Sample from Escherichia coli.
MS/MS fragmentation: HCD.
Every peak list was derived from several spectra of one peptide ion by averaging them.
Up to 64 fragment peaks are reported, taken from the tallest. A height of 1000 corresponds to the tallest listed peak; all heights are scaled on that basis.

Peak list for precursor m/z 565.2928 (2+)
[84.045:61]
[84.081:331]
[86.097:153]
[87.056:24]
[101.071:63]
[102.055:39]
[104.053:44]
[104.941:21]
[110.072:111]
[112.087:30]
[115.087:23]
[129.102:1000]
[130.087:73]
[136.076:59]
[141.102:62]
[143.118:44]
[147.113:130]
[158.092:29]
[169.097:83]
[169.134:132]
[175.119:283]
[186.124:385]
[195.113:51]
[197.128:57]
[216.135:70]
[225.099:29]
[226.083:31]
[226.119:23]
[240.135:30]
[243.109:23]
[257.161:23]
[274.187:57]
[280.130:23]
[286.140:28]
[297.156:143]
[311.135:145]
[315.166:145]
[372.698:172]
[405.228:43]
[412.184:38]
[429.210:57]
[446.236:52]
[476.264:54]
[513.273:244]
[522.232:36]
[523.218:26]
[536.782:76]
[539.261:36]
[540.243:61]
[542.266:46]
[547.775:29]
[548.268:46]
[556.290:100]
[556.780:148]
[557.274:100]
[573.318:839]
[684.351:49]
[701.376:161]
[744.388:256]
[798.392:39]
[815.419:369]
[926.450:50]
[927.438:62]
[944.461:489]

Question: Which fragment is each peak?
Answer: 175.119 (y_1 +R), 274.187 (y_2 +V), 405.228 (y_3 +M), 476.264 (y_4 +A), 573.318 (y_5 +P), 701.376 (y_6 +Q), 815.419 (y_7 +N), 944.461 (y_8 +E), 536.782 (y_9++ +K), 186.124 (b_2 +GK), 315.166 (b_3 +E), 429.210 (b_4 +N), 158.092 (y_1-NH3), 257.161 (y_2-NH3), 684.351 (y_6-NH3), 798.392 (y_7-NH3), 926.450 (y_8-H2O), 927.438 (y_8-NH3), 169.097 (b_2-NH3), 297.156 (b_3-H2O), 412.184 (b_4-NH3), 539.261 (b_5-H2O), 540.243 (b_5-NH3), 556.290 (precursor-H2O++), 556.780 (precursor-NH3++), 226.119 (QP internal), 243.109 (NQ internal), 84.045 (Imm-E-H2O), 84.081 (Imm-K-NH3), 87.056 (Imm-N), 101.071 (Imm-Q), 102.055 (Imm-E), 104.053 (Imm-M), 112.087 (Imm-R-NH3), 557.274 (precursor-NH3++ iso1)

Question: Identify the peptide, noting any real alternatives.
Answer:
* GKENQPAMVR (firm)

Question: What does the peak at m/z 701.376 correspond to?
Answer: m/z 701.376 is labelled y_6, which refers to the last 6 residues (QPAMVR), charge 1+.

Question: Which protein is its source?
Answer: Uncharacterized metal-dependent hydrolase YcfH (ycfH, P0AFQ7), residues 216 to 225.

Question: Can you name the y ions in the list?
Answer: y1, y2, y3, y4, y5, y6, y7, y8 and y9.